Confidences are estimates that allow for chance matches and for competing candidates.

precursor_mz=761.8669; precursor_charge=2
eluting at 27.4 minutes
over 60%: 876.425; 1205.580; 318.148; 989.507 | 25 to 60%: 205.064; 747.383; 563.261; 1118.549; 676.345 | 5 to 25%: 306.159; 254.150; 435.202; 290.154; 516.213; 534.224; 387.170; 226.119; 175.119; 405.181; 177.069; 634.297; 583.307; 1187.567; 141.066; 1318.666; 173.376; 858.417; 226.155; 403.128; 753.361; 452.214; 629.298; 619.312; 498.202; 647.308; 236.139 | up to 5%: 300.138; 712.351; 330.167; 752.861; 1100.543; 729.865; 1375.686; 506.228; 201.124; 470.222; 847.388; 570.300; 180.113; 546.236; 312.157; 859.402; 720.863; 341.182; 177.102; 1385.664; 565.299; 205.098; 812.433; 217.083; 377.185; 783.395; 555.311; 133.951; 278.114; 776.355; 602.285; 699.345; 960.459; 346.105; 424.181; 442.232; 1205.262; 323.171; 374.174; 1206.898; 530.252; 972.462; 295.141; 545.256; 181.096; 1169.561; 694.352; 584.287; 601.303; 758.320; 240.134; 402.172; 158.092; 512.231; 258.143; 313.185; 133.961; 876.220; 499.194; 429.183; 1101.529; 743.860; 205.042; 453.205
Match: M[Oxidation]GLSEIEAIQEMR, almost certain
Monoisotopic mass: 1521.7167 Da
Bond coverage: 12 of 12
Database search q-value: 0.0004
Neutral mass: 1521.719 Da
Stretches of unproven order: none
Labelled peaks: b(2)-CH4SO+ = 141.066; y(1)-NH3+ = 158.092; y(1)+ = 175.119; a(2)+ = 177.069; int LS = 201.124; b(2)+ = 205.064; int SE = 217.083; int GLS-H2O = 240.134; b(3)-CH4SO+ = 254.150; int GLS = 258.143; a(3)+ = 290.154; b(3)-H2O+ = 300.138; y(2)+ = 306.159; int LSE-H2O = 312.157; int AIQ = 313.185; b(3)+ = 318.148; int LSE = 330.167; b(4)-CH4SO+ = 341.182; a(4)+ = 377.185; b(4)-H2O+ = 387.170; b(4)+ = 405.181; y(3)+ = 435.202; int EAIQ = 442.232; b(5)-CH4SO+ = 470.222; a(5)+ = 506.228; b(5)-H2O+ = 516.213; b(5)+ = 534.224; y(4)-H2O+ = 545.256; y(4)-NH3+ = 546.236; y(4)+ = 563.261; b(6)-CH4SO+ = 583.307; a(6)+ = 619.312; b(6)-H2O+ = 629.298; b(6)+ = 647.308; y(5)+ = 676.345; b(7)-CH4SO+ = 712.351; precursor-CH4SO++ = 729.865; y(6)+ = 747.383; precursor-H2O++ = 752.861; precursor-H2O++ isotope = 753.361; b(7)+ = 776.355; b(8)+ = 847.388; y(7)-H2O+ = 858.417; y(7)-NH3+ = 859.402; y(7)+ = 876.425; y(8)+ = 989.507; y(9)-H2O+ = 1100.543; y(9)-NH3+ = 1101.529; y(9)+ = 1118.549; y(10)-H2O+ = 1187.567; y(10)+ = 1205.580; y(11)+ = 1318.666; y(12)+ = 1375.686

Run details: Digestion enzyme: trypsin. Instrument used: LTQ Orbitrap Velos. Fragmentation used: HCD.